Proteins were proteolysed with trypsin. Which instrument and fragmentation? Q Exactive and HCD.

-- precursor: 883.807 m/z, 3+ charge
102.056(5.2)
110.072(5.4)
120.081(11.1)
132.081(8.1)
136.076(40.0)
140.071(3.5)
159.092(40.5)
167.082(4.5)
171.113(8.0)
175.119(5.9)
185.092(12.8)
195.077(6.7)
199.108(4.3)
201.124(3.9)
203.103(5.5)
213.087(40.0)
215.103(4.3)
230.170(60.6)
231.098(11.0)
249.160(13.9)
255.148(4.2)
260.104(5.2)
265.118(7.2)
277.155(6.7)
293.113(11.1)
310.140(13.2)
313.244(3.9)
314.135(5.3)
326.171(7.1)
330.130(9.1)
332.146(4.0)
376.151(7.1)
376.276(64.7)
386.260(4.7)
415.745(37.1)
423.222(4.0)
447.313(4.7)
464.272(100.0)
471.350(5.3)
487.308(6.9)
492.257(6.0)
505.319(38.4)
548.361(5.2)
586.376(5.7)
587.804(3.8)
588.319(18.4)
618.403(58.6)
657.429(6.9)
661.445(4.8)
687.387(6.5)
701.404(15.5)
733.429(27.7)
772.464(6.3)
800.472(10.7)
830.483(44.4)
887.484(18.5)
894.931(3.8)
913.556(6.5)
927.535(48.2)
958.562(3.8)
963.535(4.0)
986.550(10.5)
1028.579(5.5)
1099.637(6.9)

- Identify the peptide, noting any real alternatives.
  WLK(tmt)DDVLYETETPPDLEK(tmt) (99%)

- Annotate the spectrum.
  376.276 [y1]; 505.319 [y2]; 618.403 [y3]; 733.429 [y4]; 830.483 [y5]; 415.745 [y5²⁺]; 927.535 [y6]; 464.272 [y6²⁺]; 1028.579 [y7]; 657.429 [b3]; 887.484 [b5]; 986.550 [b6]; 1099.637 [b7]; 487.308 [y2-H2O]; 958.562 [a6]; 171.113 [internal-TP-CO]; 185.092 [internal-PD-CO]; 199.108 [internal-TP]; 203.103 [internal-ET-CO]; 213.087 [internal-PD]; 215.103 [internal-DV]; 231.098 [internal-ET]; 249.160 [internal-LY-CO]; 265.118 [internal-YE-CO]; 277.155 [internal-LY]; 293.113 [internal-YE]; 310.140 [internal-PPD]; 314.135 [internal-TET-H2O]; 326.171 [internal-PDL]; 330.130 [internal-DDV]; 332.146 [internal-TET]; 423.222 [internal-PPDL]; 471.350 [internal-LK(tmt)]; 586.376 [internal-LK(tmt)D]; 588.319 [internal-K(tmt)DD]; 687.387 [internal-K(tmt)DDV]; 701.404 [internal-LK(tmt)DD]; 102.056 [E immonium]; 136.076 [Y immonium]; 159.092 [W immonium]; 230.170 [whole tag]